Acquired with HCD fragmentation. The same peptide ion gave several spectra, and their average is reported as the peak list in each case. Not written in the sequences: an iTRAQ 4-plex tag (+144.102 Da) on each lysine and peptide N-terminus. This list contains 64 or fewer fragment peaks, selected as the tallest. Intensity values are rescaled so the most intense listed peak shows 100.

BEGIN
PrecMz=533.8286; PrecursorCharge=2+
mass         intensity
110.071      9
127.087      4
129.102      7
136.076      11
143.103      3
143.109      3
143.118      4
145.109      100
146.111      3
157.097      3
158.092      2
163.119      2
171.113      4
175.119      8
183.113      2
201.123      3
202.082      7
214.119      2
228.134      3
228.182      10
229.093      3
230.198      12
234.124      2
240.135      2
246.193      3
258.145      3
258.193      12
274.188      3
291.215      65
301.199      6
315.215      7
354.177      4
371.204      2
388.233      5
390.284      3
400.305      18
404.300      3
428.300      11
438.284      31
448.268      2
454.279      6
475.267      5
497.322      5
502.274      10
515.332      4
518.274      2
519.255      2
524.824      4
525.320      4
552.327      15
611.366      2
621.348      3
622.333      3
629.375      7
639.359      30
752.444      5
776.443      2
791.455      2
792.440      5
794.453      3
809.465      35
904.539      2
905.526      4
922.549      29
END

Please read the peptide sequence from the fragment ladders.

The precursor appears at m/z 533.8286 with charge 2+; its neutral mass is 1065.643 Da.

From a start of water plus a proton (19.018), the y ions read from the C-terminal end:
y1 291.215: +272.197 = K(+144.10)
y2 438.284: +147.069 = F
y3 552.327: +114.043 = N
y4 639.359: +87.032 = S
y5 752.444: +113.085 = L/I
y6 809.465: +57.021 = G
Subtracting the last y ion from MH+: 257.18 = L/I with the terminal +144.10

The b ions, taken from the N-terminus, build up from a proton (1.007):
b1 258.193: +257.186 = L/I with the terminal +144.10
b2 315.215: +57.022 = G
b3 428.300: +113.085 = L/I
b4 515.332: +87.032 = S
b5 629.375: +114.043 = N
b6 776.443: +147.068 = F
From the end of the b ladder to the whole peptide (MH+, less water): 272.20 = K(+144.10)

The peptide that matches is IGLSNFK, with a calculated mass of 1065.643 Da. Telling L from I takes more than these masses.

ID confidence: high, 99%
Explained peaks: 145.109 is cleaved tag, 291.215 is y1, 809.465 is y6, 438.284 is y2, 639.359 is y4, 400.305 is a3, 552.327 is y3, 230.198 is a1, 258.193 is b1, 428.300 is b3, 629.375 is b5, 315.215 is b2, 202.082 is int SN, 752.444 is y5, 497.322 is b4-H2O, 792.440 is y6-NH3, 515.332 is b4, 525.320 is parent-NH3^2, 171.113 is int GL, 524.824 is parent-H2O^2, 143.118 is int GL-CO, 146.111 is cleaved tag+i, 622.333 is y4-NH3, 201.123 is int LS, 258.145 is int GLS, 621.348 is y4-H2O, 274.188 is y1-NH3, 791.455 is y6-H2O, 776.443 is b6, 240.135 is int GLS-H2O, 183.113 is int LS-H2O, 611.366 is b5-H2O